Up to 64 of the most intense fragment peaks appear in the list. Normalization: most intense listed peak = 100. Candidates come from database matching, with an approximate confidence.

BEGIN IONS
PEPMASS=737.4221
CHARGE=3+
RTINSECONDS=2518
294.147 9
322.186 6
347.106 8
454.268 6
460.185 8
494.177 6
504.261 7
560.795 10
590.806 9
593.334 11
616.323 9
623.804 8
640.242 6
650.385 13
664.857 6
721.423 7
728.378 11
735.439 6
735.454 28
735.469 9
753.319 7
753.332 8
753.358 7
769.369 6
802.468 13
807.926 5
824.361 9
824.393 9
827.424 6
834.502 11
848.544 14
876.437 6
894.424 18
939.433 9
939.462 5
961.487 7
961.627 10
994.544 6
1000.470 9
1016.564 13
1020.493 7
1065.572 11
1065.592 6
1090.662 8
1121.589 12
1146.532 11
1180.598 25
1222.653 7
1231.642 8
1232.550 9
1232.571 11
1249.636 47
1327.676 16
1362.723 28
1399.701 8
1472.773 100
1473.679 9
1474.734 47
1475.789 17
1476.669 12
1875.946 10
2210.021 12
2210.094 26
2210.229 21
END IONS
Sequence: KYHHQAEILEIIPQHILK
Posterior probability: 0.90
Alternatives: n/a
PTMs: none | Molecular formula: C103H164N28O26 | Monoisotopic mass: 2209.2372 Da | Mass error: +3.3 ppm | Explained intensity: 25% | Bonds covered: 6 of 17 | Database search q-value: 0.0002 | Protein's organism: Chryseobacterium nematophagum | Order taken from the database: K1-E7, P13-K18
Identified fragments:
735.454,y6
848.544,y7
961.627,y8
1090.662,y9
894.424,b7
504.261,b8 2+
560.795,b9 2+
1249.636,b10
1362.723,b11
1475.789,b12
1231.642,b10-H2O
616.323,b10-H2O 2+

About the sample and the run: In terms of species, the sample is from Chryseobacterium nematophagum. Sample details: material: culture supernatant (secreted proteins); time: overnight culture; extract: TCA precipitation. The protease here was trypsin. MS/MS acquired on timsTOF HT.